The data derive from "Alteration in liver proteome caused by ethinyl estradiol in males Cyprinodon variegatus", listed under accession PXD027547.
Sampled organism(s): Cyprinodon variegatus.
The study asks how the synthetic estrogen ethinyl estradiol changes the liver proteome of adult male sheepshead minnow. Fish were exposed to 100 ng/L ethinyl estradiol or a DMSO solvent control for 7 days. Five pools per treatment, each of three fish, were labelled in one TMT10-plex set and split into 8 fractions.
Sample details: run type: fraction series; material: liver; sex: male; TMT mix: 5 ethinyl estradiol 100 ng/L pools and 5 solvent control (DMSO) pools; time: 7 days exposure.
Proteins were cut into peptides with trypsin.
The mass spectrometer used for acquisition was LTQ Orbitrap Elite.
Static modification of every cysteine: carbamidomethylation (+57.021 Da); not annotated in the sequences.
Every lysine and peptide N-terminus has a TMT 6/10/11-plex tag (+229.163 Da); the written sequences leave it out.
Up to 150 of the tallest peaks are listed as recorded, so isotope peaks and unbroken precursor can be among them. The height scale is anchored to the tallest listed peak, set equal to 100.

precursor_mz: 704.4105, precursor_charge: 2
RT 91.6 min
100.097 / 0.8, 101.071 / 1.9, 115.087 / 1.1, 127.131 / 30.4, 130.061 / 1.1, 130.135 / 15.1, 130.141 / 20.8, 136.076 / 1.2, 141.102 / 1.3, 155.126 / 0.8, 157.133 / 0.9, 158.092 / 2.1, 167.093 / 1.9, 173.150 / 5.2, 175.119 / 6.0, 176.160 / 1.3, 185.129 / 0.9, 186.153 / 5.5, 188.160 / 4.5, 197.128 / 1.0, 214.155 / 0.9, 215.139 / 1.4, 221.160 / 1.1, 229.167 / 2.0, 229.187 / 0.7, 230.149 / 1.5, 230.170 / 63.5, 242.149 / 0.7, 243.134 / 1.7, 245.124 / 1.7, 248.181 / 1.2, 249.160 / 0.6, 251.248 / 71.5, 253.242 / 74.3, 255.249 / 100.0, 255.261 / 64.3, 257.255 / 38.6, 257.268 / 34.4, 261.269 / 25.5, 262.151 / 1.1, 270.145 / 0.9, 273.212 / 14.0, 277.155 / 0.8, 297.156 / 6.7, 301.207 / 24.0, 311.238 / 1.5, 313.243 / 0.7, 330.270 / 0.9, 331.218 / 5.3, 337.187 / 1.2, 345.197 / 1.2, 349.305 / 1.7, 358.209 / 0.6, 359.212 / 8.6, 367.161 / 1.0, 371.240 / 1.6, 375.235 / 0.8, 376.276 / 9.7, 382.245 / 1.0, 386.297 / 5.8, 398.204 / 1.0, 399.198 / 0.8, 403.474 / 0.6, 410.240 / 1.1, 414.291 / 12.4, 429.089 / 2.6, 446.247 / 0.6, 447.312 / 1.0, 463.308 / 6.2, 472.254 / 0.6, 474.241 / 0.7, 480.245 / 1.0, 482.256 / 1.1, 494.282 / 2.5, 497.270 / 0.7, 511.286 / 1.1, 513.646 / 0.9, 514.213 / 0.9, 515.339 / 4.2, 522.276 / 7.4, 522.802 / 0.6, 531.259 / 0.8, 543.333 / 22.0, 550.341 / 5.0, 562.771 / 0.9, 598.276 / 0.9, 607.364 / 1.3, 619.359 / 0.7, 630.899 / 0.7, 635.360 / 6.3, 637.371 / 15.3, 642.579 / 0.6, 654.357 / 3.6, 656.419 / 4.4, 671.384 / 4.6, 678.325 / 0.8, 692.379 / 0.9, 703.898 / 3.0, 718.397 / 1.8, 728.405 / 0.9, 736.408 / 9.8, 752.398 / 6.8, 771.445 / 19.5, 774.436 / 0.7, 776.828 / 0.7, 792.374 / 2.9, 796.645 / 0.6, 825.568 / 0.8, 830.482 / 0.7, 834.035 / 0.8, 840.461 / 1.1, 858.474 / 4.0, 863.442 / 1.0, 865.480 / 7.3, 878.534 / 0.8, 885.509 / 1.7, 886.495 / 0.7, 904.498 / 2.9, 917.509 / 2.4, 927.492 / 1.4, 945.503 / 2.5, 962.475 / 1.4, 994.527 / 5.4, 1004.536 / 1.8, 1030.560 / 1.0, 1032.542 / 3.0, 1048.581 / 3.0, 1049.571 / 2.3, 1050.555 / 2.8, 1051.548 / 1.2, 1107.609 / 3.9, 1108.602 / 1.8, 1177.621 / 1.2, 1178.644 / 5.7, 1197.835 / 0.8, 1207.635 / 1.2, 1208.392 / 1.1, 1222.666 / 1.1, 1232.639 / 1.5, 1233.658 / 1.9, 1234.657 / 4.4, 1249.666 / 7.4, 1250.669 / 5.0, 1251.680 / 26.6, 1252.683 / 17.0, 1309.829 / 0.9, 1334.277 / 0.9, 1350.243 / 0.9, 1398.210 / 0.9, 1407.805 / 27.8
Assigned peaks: 376.276 [y1], 463.308 [y2], 550.341 [y3], 637.371 [y4], 752.398 [y5], 865.480 [y6], 994.527 [y7], 1107.609 [y8], 301.207 [b1], 414.291 [b2], 543.333 [b3], 656.419 [b4], 771.445 [b5], 858.474 [b6], 945.503 [b7], 1032.542 [b8], 619.359 [y4-H2O], 840.461 [b6-H2O], 927.492 [b7-H2O], 273.212 [a1], 386.297 [a2], 515.339 [a3], 830.482 [a6], 917.509 [a7], 1407.805 [prec], 230.170 [intact tag], 127.131 [reporter ion], 130.135 [reporter ion], 130.141 [reporter ion]
Best hit: ALELDSSSK 99%
Modified residues: only the fixed ones
Elemental formula: C55[13C]8H108N12[15N]2O21
Error: +3.0 ppm
Explained intensity: 34%
Source protein: Stress-induced-phosphoprotein 1 (A0A3Q2DAR3)
Location: 454-462
Taxon: Cyprinodon variegatus
Neutral mass: 1406.806 Da